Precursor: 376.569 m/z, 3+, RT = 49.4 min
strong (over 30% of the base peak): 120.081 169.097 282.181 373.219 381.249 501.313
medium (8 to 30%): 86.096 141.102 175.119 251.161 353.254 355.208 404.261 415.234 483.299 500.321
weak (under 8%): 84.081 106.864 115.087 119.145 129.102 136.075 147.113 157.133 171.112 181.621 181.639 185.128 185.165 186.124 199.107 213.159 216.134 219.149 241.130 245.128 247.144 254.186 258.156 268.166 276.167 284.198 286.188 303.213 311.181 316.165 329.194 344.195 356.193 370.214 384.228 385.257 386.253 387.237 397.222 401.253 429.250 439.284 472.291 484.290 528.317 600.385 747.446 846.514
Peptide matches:
* PAIVFVPTRK - near certain
Chemical formula: C54H90N14O12
Calculated mass: 1126.6863 Da
Share of listed intensity explained: 76%
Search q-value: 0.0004
What each peak is: 84.081 [imm. K-NH3], 86.096 [imm. L/I], 120.081 [imm. F], 129.102 [y1-H2O], 141.102 [a2], 147.113 [y1], 157.133 [AI-CO internal], 169.097 [b2], 171.112 [PT-CO internal], 185.128 [AI internal], 185.165 [IV-CO internal], 199.107 [PT internal], 213.159 [IV internal], 219.149 [VF-CO internal], 247.144 [VF internal], 251.161 [y4²⁺], 254.186 [a3], 258.156 [TR internal], 282.181 [b3], 284.198 [AIV internal], 286.188 [y2-NH3], 303.213 [y2], 344.195 [FVP internal], 353.254 [a4], 355.208 [PTR internal], 381.249 [b4], 386.253 [y3-H2O], 387.237 [y3-NH3], 404.261 [y3], 483.299 [y4-H2O], 484.290 [y4-NH3], 500.321 [a5], 501.313 [y4], 528.317 [b5], 600.385 [y5], 747.446 [y6], 846.514 [y7]

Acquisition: The sample was prepared from Arabidopsis thaliana. Immunoprecipitation of tagged DCS proteins, on-bead Lys-C/trypsin digestion, StageTip cleanup; Easy-nLC 1200 with a 35 cm C18 column, 75 min gradient; Orbitrap Eclipse DDA with HCD fragmentation and ion-trap MS2. Enzyme: trypsin. Fragmented by HCD.